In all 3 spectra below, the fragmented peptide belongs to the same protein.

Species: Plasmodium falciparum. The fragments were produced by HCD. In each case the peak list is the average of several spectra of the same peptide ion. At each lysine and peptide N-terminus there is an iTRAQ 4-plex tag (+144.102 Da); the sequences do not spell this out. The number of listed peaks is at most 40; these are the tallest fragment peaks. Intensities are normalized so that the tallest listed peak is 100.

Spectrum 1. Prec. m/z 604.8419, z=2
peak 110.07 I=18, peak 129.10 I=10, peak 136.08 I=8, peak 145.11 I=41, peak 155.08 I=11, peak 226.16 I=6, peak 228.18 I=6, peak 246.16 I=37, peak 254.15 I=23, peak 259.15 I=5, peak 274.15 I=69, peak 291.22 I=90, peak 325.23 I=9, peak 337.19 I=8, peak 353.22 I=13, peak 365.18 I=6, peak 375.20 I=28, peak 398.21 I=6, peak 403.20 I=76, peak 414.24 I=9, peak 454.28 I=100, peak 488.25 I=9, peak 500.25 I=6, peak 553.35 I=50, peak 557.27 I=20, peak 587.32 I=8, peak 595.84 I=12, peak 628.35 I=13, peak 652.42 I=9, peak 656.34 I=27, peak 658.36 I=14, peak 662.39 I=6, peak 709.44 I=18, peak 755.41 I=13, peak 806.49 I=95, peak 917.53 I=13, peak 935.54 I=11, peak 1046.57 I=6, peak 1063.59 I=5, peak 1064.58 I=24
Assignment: EEPGVVYK
Confidence: 99%
Matched peaks:
  136.08 imm Y
  145.11 whole tag
  155.08 PG internal
  246.16 a1+
  254.15 PGV internal
  274.15 b1+
  291.22 y1+
  353.22 PGVV internal
  375.20 a2+
  403.20 b2+
  454.28 y2+
  500.25 b3+
  553.35 y3+
  557.27 b4+
  595.84 precursor-H2O++
  628.35 a5+
  652.42 y4+
  656.34 b5+
  709.44 y5+
  755.41 b6+
  806.49 y6+
  917.53 y7-H2O+
  935.54 y7+

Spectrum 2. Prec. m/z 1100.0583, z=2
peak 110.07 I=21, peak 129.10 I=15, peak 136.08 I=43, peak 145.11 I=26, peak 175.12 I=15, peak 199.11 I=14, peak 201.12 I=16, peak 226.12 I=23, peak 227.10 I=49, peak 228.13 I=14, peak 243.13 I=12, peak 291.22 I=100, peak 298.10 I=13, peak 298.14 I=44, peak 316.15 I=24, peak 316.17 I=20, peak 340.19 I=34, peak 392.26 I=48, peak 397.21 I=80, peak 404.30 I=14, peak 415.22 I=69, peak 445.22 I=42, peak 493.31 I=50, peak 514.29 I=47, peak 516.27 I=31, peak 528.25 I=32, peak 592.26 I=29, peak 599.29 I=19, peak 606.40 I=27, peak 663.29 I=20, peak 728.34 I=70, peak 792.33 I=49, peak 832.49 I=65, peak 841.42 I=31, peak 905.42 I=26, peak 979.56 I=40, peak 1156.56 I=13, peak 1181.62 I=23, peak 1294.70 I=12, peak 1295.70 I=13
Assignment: GNEM[Oxidation]AEILSDFPELTTK
Confidence: 99%
Matched peaks:
  145.11 whole tag
  199.11 PE-CO internal
  201.12 LS internal
  227.10 PE internal
  243.13 EI internal
  291.22 y1+
  298.14 LSD-H2O internal
  316.15 LSD internal
  316.17 b2+
  340.19 PEL internal
  392.26 y2+
  445.22 b3+
  493.31 y3+
  528.25 b4-CH4SO+
  592.26 b4+
  599.29 b5-CH4SO+
  606.40 y4+
  663.29 b5+
  728.34 b6-CH4SO+
  792.33 b6+
  832.49 y6+
  841.42 b7-CH4SO+
  905.42 b7+
  979.56 y7+
  1156.56 b10-CH4SO+
  1181.62 y9+
  1294.70 y10+
  1295.70 y10+ 13C

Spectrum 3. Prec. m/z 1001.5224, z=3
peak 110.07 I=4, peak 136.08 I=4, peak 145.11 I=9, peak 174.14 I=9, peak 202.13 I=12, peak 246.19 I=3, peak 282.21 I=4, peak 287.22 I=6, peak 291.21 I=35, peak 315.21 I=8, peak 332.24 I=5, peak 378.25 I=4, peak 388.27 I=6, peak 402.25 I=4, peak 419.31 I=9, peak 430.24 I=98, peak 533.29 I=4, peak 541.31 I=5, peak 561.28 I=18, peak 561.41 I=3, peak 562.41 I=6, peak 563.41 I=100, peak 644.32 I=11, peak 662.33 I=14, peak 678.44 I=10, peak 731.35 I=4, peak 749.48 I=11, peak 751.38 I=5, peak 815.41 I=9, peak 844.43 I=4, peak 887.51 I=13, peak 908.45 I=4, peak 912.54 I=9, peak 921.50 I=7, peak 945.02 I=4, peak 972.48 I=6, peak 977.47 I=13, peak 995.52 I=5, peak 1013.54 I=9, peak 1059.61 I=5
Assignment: GIDMTSLDHDKQWQFYADKK
Confidence: 99%
Matched peaks:
  110.07 imm H
  136.08 imm Y
  145.11 whole tag
  174.14 a1+
  202.13 b1+
  282.21 y2++
  287.22 a2+
  291.21 y1+
  315.21 b2+
  402.25 a3+
  430.24 b3+
  533.29 a4+
  561.28 b4+
  563.41 y2+
  644.32 b5-H2O+
  662.33 b5+
  678.44 y3+
  731.35 b6-H2O+
  749.48 y4+
  751.38 b11++
  815.41 b12++
  844.43 b7-H2O+
  887.51 y10++
  908.45 b13++
  912.54 y5+
  945.02 y11++
  972.48 b14++
  977.47 b8+
  995.52 precursor-H2O+++
  1013.54 y12++
  1059.61 y6+

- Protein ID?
  V-type proton ATPase catalytic subunit A (vapA, Q76NM6).

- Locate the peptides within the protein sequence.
  EEPGVVYK (9-16), GIDMTSLDHDKQWQFYADKK (114-133), GNEMAEILSDFPELTTK (275-291).

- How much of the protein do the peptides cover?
  45 out of 611 residues (7%).